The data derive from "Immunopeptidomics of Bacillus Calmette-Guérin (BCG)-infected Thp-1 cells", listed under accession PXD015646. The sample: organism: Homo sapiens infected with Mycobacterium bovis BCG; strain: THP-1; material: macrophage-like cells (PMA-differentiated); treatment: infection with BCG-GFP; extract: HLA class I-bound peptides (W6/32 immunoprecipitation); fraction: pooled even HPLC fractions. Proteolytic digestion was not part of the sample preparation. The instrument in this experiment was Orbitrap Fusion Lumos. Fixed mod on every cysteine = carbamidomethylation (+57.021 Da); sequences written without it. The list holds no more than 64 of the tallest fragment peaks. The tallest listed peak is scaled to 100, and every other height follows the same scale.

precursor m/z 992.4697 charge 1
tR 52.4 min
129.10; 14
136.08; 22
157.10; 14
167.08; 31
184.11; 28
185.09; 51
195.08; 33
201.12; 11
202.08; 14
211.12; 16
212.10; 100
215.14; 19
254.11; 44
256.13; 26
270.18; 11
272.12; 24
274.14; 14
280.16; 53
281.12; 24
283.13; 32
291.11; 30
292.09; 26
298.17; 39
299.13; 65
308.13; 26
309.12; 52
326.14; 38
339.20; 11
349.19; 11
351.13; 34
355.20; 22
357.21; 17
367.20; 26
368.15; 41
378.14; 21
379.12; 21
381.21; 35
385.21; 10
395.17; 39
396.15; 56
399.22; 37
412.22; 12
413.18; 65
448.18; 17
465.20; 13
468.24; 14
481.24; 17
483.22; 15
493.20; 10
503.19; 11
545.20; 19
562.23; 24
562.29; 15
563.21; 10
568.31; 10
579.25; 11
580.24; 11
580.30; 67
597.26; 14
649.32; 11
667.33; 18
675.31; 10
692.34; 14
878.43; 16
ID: NPNSPSITY, 99%
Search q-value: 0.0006
Source protein: Enhancer of rudimentary homolog (ERH, P84090)
Measured neutral mass: 991.462 Da
Stretches of unproven order: P5-S6, T8-Y9
Peaks accounted for: 283.13 y2 | 580.30 y5 | 667.33 y6 | 878.43 y8 | 212.10 b2 | 326.14 b3 | 413.18 b4 | 597.26 b6 | 562.29 y5-H2O | 649.32 y6-H2O | 395.17 b4-H2O | 396.15 b4-NH3 | 493.20 b5-NH3 | 579.25 b6-H2O | 580.24 b6-NH3 | 692.34 b7-H2O | 184.11 a2 | 254.11 internal SPS-H2O | 272.12 internal SPS | 280.16 internal PSI-H2O | 281.12 internal PNS-H2O | 298.17 internal PSI | 299.13 internal PNS | 385.21 internal SPSI | 399.22 internal PSIT | 483.22 internal PNSPS | 136.08 imm. Y